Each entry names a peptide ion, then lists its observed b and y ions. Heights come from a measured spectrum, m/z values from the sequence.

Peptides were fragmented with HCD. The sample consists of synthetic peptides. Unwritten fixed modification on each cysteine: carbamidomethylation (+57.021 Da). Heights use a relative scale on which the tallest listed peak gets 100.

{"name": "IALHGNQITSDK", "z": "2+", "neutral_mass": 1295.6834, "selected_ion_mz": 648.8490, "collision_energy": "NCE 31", "mz": [147.113, 185.128, 262.140, 298.213, 349.172, 367.701, 435.271, 450.219, 474.767, 492.293, 500.246, 556.788, 563.304, 592.307, 606.336, 691.362, 734.394, 805.405, 847.478, 862.427, 948.526, 999.485, 1112.569, 1150.585, 1183.607], "intensity": [21, 25, 11, 3, 19, 2, 16, 23, 3, 3, 100, 44, 5, 32, 2, 2, 10, 7, 9, 54, 3, 28, 6, 5, 2], "annotation": ["y1", "b2", "y2", "b3", "y3", "b7++", "b4", "y4", "b9++", "b5", "y9++", "y10++", "y5", "y11++", "b6", "y6", "b7", "y7", "b8", "y8", "b9", "y9", "y10", "b11", "y11"]}

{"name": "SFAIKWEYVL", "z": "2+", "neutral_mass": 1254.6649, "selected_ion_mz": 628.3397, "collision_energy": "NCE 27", "mz": [132.102, 231.170, 235.108, 306.145, 394.234, 419.229, 431.727, 513.258, 547.324, 709.356, 733.403, 837.451, 862.446, 950.535, 1021.572, 1025.509, 1124.578], "intensity": [27, 21, 25, 21, 3, 7, 4, 12, 2, 3, 6, 14, 39, 9, 27, 100, 30], "annotation": ["y1", "y2", "b2", "b3", "y3", "b4", "b7++", "b8++", "b5", "y5", "b6", "y6", "b7", "y7", "y8", "b8", "b9"]}

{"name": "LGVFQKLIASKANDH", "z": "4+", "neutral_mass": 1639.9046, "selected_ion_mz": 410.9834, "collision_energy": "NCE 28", "mz": [156.077, 171.113, 270.181, 271.104, 292.643, 336.159, 371.678, 385.147, 408.895, 428.220, 456.184, 457.917, 484.762, 490.940, 509.947, 548.809, 584.279, 612.838, 671.311, 673.403, 686.373, 742.348, 786.487, 855.432, 968.516, 1096.611], "intensity": [21, 10, 4, 4, 5, 10, 19, 5, 2, 13, 21, 57, 10, 23, 100, 17, 5, 8, 10, 8, 25, 12, 3, 5, 3, 1], "annotation": ["y1", "b2", "b3", "y2", "y5++", "y6++", "y7++", "y3", "y11+++", "y8++", "y4", "y12+++", "y9++", "y13+++", "y14+++", "y10++", "y5", "y11++", "y6", "b6", "y12++", "y7", "b7", "y8", "y9", "y10"]}

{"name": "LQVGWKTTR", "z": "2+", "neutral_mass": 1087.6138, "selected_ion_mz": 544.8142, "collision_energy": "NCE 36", "mz": [175.119, 242.150, 276.167, 341.218, 346.198, 374.709, 377.214, 424.243, 488.272, 505.309, 691.389, 748.410, 847.478, 975.537], "intensity": [14, 73, 5, 4, 4, 13, 18, 16, 9, 29, 17, 92, 100, 7], "annotation": ["y1", "b2", "y2", "b3", "y5++", "y6++", "y3", "y7++", "y8++", "y4", "y5", "y6", "y7", "y8"]}

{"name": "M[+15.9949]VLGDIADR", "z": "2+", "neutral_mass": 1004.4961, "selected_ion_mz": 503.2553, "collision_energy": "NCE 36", "mz": [175.119, 247.111, 290.146, 360.195, 361.183, 474.267, 589.294, 646.315, 759.400, 858.468], "intensity": [41, 29, 3, 17, 12, 56, 11, 73, 100, 10], "annotation": ["y1", "b2", "y2", "b3", "y3", "y4", "y5", "y6", "y7", "y8"]}

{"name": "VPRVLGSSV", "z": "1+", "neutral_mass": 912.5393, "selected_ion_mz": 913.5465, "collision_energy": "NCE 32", "mz": [353.230, 452.298, 561.324, 622.404, 717.425, 796.468, 814.478], "intensity": [15, 7, 5, 5, 14, 7, 100], "annotation": ["b3", "b4", "y6", "b6", "y7", "b8", "y8"]}

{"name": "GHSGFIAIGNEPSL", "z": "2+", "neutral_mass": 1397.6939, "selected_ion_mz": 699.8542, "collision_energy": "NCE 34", "mz": [110.071, 132.102, 195.088, 219.134, 282.120, 316.187, 335.669, 339.141, 445.229, 486.210, 542.265, 599.294, 616.294, 670.331, 671.344, 729.378, 783.415, 840.436, 954.479, 1083.522], "intensity": [3, 3, 11, 22, 5, 100, 1, 3, 2, 16, 3, 20, 1, 33, 6, 1, 20, 5, 6, 14], "annotation": ["immonium H", "y1", "b2", "y2", "b3", "y3", "b7++", "b4", "y4", "b5", "b11++", "b6", "y6", "b7", "y13++", "y7", "b8", "b9", "b10", "b11"]}

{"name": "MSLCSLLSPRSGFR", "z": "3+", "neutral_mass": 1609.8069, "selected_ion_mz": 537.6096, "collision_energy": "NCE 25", "mz": [219.080, 332.164, 360.201, 403.717, 460.259, 492.194, 516.801, 560.317, 640.332, 696.874, 740.390], "intensity": [20, 4, 2, 14, 10, 2, 9, 55, 100, 80, 96], "annotation": ["b2", "b3", "y6++", "y7++", "y8++", "b4", "y9++", "y10++", "y11++", "y12++", "y13++"]}

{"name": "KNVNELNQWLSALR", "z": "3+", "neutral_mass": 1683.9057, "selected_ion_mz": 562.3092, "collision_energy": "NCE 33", "mz": [175.119, 243.145, 280.182, 288.203, 293.153, 342.214, 349.695, 359.240, 373.221, 406.717, 446.272, 456.257, 470.746, 559.356, 563.786, 585.299, 698.383, 721.891, 745.436, 812.426, 873.494, 940.485, 987.537, 1126.564], "intensity": [18, 3, 3, 7, 3, 10, 2, 15, 1, 6, 100, 5, 9, 89, 4, 26, 13, 1, 30, 7, 5, 12, 3, 1], "annotation": ["y1", "b2", "y5++", "y2", "b5++", "b3", "b6++", "y3", "y6++", "b7++", "y4", "b4", "b8++", "y5", "b9++", "b5", "b6", "y12++", "y6", "b7", "y7", "b8", "y8", "b9"]}

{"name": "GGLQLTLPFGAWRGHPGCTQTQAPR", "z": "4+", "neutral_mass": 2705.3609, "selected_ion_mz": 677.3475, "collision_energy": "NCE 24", "mz": [175.119, 228.134, 356.193, 469.277, 471.267, 558.267, 570.325, 572.315, 642.976, 669.672, 675.327, 683.409, 700.374, 713.022, 746.704, 784.399, 796.428, 801.421, 826.397, 827.085, 861.916, 864.780, 890.426, 963.961, 1012.487, 1069.029, 1115.526, 1119.553], "intensity": [2, 16, 17, 14, 1, 23, 5, 2, 1, 3, 100, 2, 2, 35, 74, 69, 2, 2, 2, 16, 1, 1, 5, 2, 18, 1, 1, 1], "annotation": ["y1", "b3", "b4", "b5", "y4", "y10++", "b6", "y5", "y17+++", "b19+++", "y18+++", "b7", "y6", "y19+++", "y20+++", "y21+++", "b15++", "y7", "y14++", "y22+++", "y15++", "y23+++", "y16++", "y17++", "y18++", "y19++", "y10", "y20++"]}

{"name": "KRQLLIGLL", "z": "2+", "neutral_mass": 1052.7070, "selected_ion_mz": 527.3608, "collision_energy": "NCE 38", "mz": [132.102, 245.186, 263.677, 285.203, 302.207, 320.219, 376.761, 405.271, 413.262, 526.346, 639.430, 752.514, 809.536, 922.620], "intensity": [31, 16, 4, 5, 3, 12, 4, 10, 5, 16, 49, 26, 100, 12], "annotation": ["y1", "y2", "b4++", "b2", "y3", "b5++", "b6++", "b7++", "b3", "b4", "b5", "b6", "b7", "b8"]}

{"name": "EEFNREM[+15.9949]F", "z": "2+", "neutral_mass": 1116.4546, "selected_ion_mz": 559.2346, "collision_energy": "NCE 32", "mz": [166.086, 259.092, 313.122, 598.265, 676.305, 712.308, 805.348, 859.377, 952.383, 988.419], "intensity": [36, 31, 11, 31, 12, 82, 15, 100, 9, 10], "annotation": ["y1", "b2", "y2", "y4", "b5", "y5", "b6", "y6", "b7", "y7"]}

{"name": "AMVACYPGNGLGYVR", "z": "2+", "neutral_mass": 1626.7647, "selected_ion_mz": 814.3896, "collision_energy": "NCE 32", "mz": [175.119, 203.085, 274.187, 302.153, 373.190, 466.751, 494.272, 533.221, 548.283, 664.378, 696.284, 778.421, 835.442, 932.495, 1095.558, 1255.589, 1326.626, 1425.694], "intensity": [5, 26, 2, 20, 7, 6, 6, 3, 4, 5, 1, 2, 6, 100, 26, 23, 19, 4], "annotation": ["y1", "b2", "y2", "b3", "b4", "y9++", "y4", "b5", "y10++", "y6", "b6", "y7", "y8", "y9", "y10", "y11", "y12", "y13"]}